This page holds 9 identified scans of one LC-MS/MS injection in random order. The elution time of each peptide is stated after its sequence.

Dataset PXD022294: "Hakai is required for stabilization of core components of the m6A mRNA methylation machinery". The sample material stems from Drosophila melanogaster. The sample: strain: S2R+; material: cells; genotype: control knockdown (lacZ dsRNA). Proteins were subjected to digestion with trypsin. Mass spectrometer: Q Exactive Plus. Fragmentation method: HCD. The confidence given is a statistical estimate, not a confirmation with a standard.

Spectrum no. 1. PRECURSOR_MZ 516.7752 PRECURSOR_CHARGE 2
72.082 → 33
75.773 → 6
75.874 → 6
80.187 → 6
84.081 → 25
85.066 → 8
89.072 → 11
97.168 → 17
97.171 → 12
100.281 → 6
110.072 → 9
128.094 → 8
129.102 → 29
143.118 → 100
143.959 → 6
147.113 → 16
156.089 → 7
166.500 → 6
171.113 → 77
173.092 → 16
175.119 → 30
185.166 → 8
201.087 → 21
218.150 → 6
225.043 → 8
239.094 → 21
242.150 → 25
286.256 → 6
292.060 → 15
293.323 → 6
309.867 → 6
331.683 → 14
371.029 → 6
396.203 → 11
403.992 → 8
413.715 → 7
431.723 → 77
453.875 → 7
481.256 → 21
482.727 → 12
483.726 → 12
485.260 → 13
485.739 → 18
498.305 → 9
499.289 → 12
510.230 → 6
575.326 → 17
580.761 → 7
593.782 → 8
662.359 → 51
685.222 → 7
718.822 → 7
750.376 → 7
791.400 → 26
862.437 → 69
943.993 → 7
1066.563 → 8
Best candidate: AVAESSANKR 99%
Ion assignments: {"a2": 143.12, "b2": 171.11, "y8²⁺": 431.72, "y8": 862.44, "y6": 662.36, "Imm-V": 72.08, "y1": 175.12, "y7": 791.40, "b3": 242.15, "Imm-K-NH3": 84.08, "y9²⁺": 481.26, "internal AE": 201.09, "y5": 575.33, "internal AE-CO": 173.09, "y6²⁺": 331.68, "y7²⁺": 396.20}
Eluted at 10.3 min

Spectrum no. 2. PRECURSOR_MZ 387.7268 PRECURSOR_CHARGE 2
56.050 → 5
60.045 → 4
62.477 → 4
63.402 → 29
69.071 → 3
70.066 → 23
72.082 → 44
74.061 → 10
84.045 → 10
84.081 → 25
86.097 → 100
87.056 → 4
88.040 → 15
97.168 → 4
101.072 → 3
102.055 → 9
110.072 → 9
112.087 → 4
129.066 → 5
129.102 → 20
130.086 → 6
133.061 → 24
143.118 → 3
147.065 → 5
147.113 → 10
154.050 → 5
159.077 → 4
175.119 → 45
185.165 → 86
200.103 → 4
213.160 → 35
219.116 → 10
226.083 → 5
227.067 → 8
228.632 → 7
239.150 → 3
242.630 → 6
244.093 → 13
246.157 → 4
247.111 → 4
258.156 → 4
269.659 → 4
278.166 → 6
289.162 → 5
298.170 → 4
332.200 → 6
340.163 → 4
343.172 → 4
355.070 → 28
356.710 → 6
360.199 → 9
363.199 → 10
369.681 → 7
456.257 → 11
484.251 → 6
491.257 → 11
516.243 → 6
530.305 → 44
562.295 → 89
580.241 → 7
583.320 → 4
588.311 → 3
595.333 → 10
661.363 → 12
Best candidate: LVAQTSR 95%
Ion assignments: {"Imm-L/I": 86.10, "y5": 562.30, "a2": 185.17, "y1": 175.12, "Imm-V": 72.08, "b2": 213.16, "y6": 661.36, "y4": 491.26, "y3": 363.20, "Imm-Q-NH3": 84.05, "Imm-T": 74.06, "Imm-R-NH3": 112.09, "internal AQ": 200.10, "Imm-S": 60.05, "Imm-Q": 101.07}
Eluted at 19.2 min

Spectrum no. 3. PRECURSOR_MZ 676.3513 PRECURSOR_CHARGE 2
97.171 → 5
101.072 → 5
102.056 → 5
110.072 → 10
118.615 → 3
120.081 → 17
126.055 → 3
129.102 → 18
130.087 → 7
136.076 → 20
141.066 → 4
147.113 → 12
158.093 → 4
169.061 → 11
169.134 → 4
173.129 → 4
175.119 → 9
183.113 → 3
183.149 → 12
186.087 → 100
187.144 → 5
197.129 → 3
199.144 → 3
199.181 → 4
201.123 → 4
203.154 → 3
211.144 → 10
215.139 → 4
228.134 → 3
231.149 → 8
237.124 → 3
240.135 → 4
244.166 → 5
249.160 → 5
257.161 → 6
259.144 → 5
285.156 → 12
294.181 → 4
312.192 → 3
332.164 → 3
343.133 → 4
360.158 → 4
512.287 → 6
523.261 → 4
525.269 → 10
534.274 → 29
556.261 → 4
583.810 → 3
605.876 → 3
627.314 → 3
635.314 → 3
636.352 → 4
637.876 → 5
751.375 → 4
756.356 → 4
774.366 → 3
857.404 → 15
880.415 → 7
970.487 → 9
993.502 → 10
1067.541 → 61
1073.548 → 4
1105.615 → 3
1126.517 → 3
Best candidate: ANVPLTEDFAFK 99%
Ion assignments: {"b2": 186.09, "y9": 1067.54, "y9²⁺": 534.27, "y1-H2O": 129.10, "Imm-F": 120.08, "y7": 857.40, "y1": 147.11, "b3": 285.16, "internal PL-CO": 183.15, "b2-NH3": 169.06, "internal PL": 211.14, "y9-H2O²⁺": 525.27, "y8": 970.49, "y1-NH3": 130.09, "y4": 512.29, "a3": 257.16, "internal LT-CO": 187.14, "Imm-E": 102.06, "internal PLTED": 556.26, "y2": 294.18, "y6": 756.36, "internal VP-CO": 169.13, "a2": 158.09, "internal LT": 215.14, "y5": 627.31, "y10²⁺": 583.81, "internal PLT": 312.19, "internal VP": 197.13}
Eluted at 156.8 min

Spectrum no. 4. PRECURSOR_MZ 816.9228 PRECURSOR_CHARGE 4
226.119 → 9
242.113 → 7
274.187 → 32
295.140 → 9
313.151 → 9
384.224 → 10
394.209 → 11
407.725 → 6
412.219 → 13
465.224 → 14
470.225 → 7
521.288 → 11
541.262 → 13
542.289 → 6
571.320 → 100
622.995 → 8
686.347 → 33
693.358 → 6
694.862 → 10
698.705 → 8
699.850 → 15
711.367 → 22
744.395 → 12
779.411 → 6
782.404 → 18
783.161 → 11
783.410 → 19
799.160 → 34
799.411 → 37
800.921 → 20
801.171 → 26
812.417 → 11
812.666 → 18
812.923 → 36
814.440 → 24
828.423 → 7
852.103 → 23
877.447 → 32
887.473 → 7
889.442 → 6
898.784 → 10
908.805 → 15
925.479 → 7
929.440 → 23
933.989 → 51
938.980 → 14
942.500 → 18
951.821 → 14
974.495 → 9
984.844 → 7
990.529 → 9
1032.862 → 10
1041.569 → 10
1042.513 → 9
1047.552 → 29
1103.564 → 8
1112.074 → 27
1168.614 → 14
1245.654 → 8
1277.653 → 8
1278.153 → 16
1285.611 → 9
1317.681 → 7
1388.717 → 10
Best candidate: APGSVEGIAM(+15.99)IENIIEHVAFEVQKDPAEVR 85%; alternatively PAGSVEGIAM(+15.99)IENIIEHVAFEVQKDPAEVR 15%
Ion assignments (best match): {"y5": 571.32, "y16²⁺": 933.99, "y29⁴⁺ isotope": 799.41, "y14²⁺": 812.92, "y29⁴⁺": 799.16, "y6": 686.35, "y2": 274.19, "y15²⁺": 877.45, "y18²⁺": 1047.55, "y19²⁺": 1112.07, "parent-CH4SO⁴⁺ isotope": 801.17, "y7": 814.44, "y22³⁺": 852.10, "b10": 929.44, "b8": 711.37, "parent-CH4SO⁴⁺": 800.92, "b9": 782.40, "y8": 942.50, "parent-NH3⁴⁺": 812.67, "y22²⁺ isotope": 1278.15, "y24³⁺": 908.81, "b18²⁺": 938.98, "y20²⁺": 1168.61, "y25³⁺": 951.82, "b6": 541.26, "b5": 412.22, "y13²⁺": 744.40, "b5-H2O": 394.21, "parent-H2O⁴⁺": 812.42, "y9²⁺": 521.29, "y12²⁺": 694.86, "a5": 384.22, "y12": 1388.72, "y28³⁺": 1032.86, "y9": 1041.57, "b25³⁺": 898.78, "b13": 1285.61, "b4": 313.15, "y17²⁺": 990.53, "b3": 226.12, "b19²⁺": 974.50, "b4-H2O": 295.14, "y22²⁺": 1277.65, "y16³⁺": 623.00, "y18³⁺": 698.71, "y22-CH4SO²⁺": 1245.65, "internal PGS": 242.11, "y8-NH3": 925.48, "y11": 1317.68, "y21³⁺": 828.42, "y26³⁺": 984.84, "internal PGSVE": 470.23, "y20³⁺": 779.41, "b8-H2O": 693.36, "b17²⁺": 889.44, "y14³⁺": 542.29, "y7²⁺": 407.73}
Eluted at 215.7 min

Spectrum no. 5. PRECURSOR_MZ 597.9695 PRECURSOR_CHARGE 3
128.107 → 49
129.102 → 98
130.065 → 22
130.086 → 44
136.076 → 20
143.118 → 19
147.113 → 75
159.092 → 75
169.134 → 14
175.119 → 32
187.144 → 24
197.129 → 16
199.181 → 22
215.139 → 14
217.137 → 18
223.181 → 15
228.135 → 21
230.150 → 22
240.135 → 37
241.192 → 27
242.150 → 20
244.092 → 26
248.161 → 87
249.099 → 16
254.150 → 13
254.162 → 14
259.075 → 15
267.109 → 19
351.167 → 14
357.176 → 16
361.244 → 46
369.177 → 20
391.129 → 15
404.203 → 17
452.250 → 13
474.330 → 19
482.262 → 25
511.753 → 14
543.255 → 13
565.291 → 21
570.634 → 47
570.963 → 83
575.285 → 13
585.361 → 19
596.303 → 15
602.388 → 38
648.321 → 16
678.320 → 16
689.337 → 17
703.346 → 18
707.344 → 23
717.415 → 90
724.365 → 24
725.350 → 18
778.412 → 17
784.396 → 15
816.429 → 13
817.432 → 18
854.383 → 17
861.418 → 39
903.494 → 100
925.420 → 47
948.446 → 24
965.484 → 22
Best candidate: QKEINEM(+15.99)WDQIITK 99%
Ion assignments: {"y7": 903.49, "y1-H2O": 129.10, "y6": 717.42, "y2": 248.16, "Imm-W": 159.09, "y1": 147.11, "y3": 361.24, "y1-NH3": 130.09, "y5": 602.39, "b2-NH3": 240.14, "internal NE": 244.09, "b4-NH3": 482.26, "b6-H2O": 724.37, "internal IT-CO": 187.14, "y2-H2O": 230.15, "internal IN": 228.14, "b3-NH3": 369.18, "internal QI": 242.15, "y4": 474.33, "y5-NH3": 585.36, "b6-NH3": 725.35, "internal EIN": 357.18, "internal IT-H2O": 197.13, "internal NEM(+15.99)": 391.13, "b5-NH3": 596.30, "internal IT": 215.14, "y7²⁺": 452.25, "internal WDQI": 543.26}
Eluted at 121.5 min

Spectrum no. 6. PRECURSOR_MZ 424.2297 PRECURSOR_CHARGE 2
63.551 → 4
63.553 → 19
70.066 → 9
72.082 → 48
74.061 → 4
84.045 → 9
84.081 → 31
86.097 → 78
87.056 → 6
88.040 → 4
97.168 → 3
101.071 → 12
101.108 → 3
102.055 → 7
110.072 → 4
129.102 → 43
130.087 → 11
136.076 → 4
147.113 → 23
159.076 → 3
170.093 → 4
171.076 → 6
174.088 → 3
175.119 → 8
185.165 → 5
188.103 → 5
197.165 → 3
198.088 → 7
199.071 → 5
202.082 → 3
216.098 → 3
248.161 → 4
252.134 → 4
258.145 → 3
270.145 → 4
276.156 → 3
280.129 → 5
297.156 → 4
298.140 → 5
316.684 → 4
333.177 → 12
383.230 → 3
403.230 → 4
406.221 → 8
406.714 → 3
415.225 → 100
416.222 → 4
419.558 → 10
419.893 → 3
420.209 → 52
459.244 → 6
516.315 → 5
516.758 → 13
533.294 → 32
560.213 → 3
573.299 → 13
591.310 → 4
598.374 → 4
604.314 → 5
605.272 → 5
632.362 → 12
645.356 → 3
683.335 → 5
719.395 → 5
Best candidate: QSVLSGEK 99%
Ion assignments: {"parent-H2O²⁺": 415.23, "Imm-L/I": 86.10, "y4": 420.21, "Imm-V": 72.08, "y1-H2O": 129.10, "y5": 533.29, "Imm-K-NH3": 84.08, "y1": 147.11, "y3": 333.18, "y6": 632.36, "a1": 101.07, "y1-NH3": 130.09, "Imm-E-H2O": 84.05, "b2-H2O": 198.09, "Imm-E": 102.06, "y7": 719.40, "b2-NH3": 199.07, "b3-NH3": 298.14, "b7-H2O": 683.34, "a2": 188.10, "b3-H2O": 297.16, "y6²⁺": 316.68, "y2-H2O": 258.15, "y2": 276.16, "b2": 216.10, "Imm-K": 101.11}
Eluted at 31.6 min

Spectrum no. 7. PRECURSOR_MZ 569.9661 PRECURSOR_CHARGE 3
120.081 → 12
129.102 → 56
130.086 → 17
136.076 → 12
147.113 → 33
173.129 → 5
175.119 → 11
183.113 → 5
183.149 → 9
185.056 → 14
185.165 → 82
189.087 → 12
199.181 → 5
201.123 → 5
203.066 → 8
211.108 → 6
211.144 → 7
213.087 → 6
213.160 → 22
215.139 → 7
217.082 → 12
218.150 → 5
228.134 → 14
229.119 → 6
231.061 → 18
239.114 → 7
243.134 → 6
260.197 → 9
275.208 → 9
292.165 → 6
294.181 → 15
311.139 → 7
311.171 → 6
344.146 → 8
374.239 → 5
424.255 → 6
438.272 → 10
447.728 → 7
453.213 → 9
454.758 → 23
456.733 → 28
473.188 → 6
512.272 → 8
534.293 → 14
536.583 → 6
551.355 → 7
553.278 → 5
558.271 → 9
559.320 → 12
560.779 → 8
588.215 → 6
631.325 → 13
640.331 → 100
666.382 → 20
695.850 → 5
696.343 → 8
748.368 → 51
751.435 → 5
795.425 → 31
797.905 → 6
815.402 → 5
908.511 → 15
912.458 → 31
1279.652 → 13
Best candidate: LVSEPDNTTKETVFK 99%
Ion assignments: {"y11²⁺": 640.33, "a2": 185.17, "y1-H2O": 129.10, "y13²⁺": 748.37, "y1": 147.11, "b2": 213.16, "y1-NH3": 130.09, "y2": 294.18, "y9²⁺": 534.29, "y11": 1279.65, "y11-H2O²⁺": 631.33, "internal SE-CO": 189.09, "internal SE": 217.08, "Imm-F": 120.08, "y12-NH3²⁺": 696.34, "internal PD": 213.09, "y14²⁺": 797.91, "internal TV-CO": 173.13, "internal TV-H2O": 183.11, "internal TV": 201.12, "y6": 751.44, "y12-H2O²⁺": 695.85}
Eluted at 85.8 min

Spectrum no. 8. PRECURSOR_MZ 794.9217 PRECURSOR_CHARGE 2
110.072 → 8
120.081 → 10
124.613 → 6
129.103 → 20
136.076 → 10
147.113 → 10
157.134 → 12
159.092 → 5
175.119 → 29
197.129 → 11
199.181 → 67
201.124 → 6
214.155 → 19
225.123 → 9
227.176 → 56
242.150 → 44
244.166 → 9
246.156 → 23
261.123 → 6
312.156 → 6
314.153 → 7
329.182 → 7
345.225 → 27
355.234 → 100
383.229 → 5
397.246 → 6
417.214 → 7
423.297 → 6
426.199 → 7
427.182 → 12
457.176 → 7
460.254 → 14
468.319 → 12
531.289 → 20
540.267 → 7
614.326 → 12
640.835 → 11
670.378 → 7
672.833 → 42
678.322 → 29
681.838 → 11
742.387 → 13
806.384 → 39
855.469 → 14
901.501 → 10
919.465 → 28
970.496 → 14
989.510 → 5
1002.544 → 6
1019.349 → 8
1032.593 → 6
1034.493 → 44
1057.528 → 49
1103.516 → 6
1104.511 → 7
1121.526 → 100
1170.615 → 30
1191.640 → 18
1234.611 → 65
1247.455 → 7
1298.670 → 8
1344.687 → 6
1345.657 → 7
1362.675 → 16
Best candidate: LLQLSDLQM(+15.99)ADVAR 99%
Ion assignments: {"y10": 1121.53, "b3": 355.23, "a2": 199.18, "y11": 1234.61, "b2": 227.18, "y10-CH4SO": 1057.53, "internal LQ": 242.15, "y9": 1034.49, "y12-H2O²⁺": 672.83, "y7": 806.38, "y11-CH4SO": 1170.62, "y6": 678.32, "y1": 175.12, "y8": 919.47, "y3": 345.23, "y2": 246.16, "y5": 531.29, "internal LQ-CO": 214.16, "y12": 1362.68, "y4": 460.25, "y8-CH4SO": 855.47, "y9-CH4SO": 970.50, "y7-CH4SO": 742.39, "b4": 468.32, "y6-CH4SO": 614.33, "y12²⁺": 681.84, "y12-CH4SO": 1298.67, "b6": 670.38, "y10-H2O isotope": 1104.51, "internal QLS": 329.18, "internal LS": 201.12, "y10-H2O": 1103.52}
Eluted at 155.6 min

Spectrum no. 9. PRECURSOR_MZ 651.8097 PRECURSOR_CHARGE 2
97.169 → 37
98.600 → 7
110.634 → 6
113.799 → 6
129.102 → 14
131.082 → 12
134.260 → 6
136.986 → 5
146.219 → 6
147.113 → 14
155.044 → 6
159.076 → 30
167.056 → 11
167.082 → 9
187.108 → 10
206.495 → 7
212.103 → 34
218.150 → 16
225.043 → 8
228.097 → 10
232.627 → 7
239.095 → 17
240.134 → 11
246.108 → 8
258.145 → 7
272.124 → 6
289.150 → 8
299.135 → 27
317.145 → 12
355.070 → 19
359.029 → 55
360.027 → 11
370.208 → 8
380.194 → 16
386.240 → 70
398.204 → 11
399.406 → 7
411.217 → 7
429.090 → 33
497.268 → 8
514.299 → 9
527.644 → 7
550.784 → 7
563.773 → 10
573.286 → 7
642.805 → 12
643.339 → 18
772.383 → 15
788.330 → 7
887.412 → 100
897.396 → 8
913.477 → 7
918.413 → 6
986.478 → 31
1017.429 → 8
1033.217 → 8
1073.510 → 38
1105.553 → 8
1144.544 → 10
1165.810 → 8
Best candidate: ASASVDEEQPAAK 99%
Ion assignments: {"y8": 887.41, "y4": 386.24, "y10": 1073.51, "b3-H2O": 212.10, "y9": 986.48, "b2": 159.08, "b4-H2O": 299.14, "y6": 643.34, "y2": 218.15, "y7": 772.38, "y1": 147.11, "y1-H2O": 129.10, "parent-H2O²⁺": 642.81, "b4": 317.15, "a2": 131.08, "b5-H2O": 398.20, "internal PAA": 240.13, "y11-H2O²⁺": 563.77, "internal SV": 187.11, "internal SAS-H2O": 228.10, "y11": 1144.54, "y5": 514.30, "internal SAS": 246.11, "a4": 289.15, "y5-NH3": 497.27, "internal ASV": 258.15}
Eluted at 33.2 min